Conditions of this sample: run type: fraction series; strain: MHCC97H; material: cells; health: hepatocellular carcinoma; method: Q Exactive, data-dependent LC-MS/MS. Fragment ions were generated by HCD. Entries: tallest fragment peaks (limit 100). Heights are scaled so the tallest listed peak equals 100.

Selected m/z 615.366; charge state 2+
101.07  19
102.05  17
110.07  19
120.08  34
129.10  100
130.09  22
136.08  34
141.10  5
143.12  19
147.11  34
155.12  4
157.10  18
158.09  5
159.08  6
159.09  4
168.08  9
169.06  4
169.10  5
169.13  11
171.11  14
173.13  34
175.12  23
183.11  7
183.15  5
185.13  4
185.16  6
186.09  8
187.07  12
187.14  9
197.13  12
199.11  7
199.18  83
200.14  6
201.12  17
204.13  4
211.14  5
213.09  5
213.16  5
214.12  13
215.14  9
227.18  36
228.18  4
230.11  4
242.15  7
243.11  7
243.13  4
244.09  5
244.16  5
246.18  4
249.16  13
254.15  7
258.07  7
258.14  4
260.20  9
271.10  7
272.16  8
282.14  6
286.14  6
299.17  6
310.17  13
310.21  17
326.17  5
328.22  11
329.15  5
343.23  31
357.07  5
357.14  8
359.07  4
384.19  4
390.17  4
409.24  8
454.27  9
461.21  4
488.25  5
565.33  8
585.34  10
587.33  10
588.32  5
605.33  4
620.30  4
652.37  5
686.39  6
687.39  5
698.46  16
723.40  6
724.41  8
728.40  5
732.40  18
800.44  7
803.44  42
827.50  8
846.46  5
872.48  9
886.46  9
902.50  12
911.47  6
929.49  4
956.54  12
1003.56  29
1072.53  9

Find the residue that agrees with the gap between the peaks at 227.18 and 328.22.
The gap is 101.04, which matches threonine (T), residue mass 101.05.

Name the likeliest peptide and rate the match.
* LITVAFNQPVK [0.99]

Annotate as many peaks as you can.
y1 = 147.11 | y2 = 246.18 | y3 = 343.23 | y5 = 585.34 | y6 = 732.40 | y7 = 803.44 | y8 = 902.50 | y9 = 1003.56 | b2 = 227.18 | b3 = 328.22 | y1-H2O = 129.10 | y1-NH3 = 130.09 | y4-NH3 = 454.27 | b3-H2O = 310.21 | a2 = 199.18 | int(TVA-H2O) = 254.15 | int(TVA) = 272.16 | int(FNQ) = 390.17 | int(AFNQ) = 461.21 | Q immonium = 101.07 | F immonium = 120.08

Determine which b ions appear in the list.
b2 and b3.

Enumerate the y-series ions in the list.
y1, y2, y3, y5, y6, y7, y8 and y9.

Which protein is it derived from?
Thioredoxin-like protein 1 (TXNL1, O43396), residues 166 to 176.

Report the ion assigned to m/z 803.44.
Peak at m/z 803.44, assigned y7: the last 7 residues (AFNQPVK), charge 1+.